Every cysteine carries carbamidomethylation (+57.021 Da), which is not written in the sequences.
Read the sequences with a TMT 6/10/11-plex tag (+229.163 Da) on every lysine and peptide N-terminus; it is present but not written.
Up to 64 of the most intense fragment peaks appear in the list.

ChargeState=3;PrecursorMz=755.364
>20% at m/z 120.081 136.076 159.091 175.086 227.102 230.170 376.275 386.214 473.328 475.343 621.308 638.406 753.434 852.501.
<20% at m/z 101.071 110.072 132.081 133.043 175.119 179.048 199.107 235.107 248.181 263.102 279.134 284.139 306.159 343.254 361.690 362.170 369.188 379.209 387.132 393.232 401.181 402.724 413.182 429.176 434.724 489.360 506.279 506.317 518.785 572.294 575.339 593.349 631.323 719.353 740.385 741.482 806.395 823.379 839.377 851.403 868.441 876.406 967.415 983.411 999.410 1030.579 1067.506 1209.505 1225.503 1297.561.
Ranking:
1. LYSM[Oxidation]QVDDGGFSFWPGGR (very high, 99%)
Mods: oxidation on M4
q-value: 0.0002
Protein's organism: Oceanidesulfovibrio marinus
Precursor neutral mass: 2263.070 Da
Stretches of unproven order: G9-F11, S12-F13, P15-G17
Peak annotations:
  175.119 y1
  386.214 y4
  572.294 y5
  806.395 y7
  1067.506 y10
  1297.561 y12
  343.254 b1
  506.317 b2
  593.349 b3
  740.385 b4
  868.441 b5
  369.188 y4-NH3
  575.339 b3-H2O
  101.071 Q immonium
  120.081 F immonium
  136.076 Y immonium
  159.091 W immonium
  230.170 intact tag

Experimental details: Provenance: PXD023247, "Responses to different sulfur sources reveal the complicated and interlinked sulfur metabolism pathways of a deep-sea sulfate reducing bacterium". Species of origin: Oceanidesulfovibrio marinus. Peptides were generated by digestion with trypsin. Instrument: Q Exactive Plus, HCD.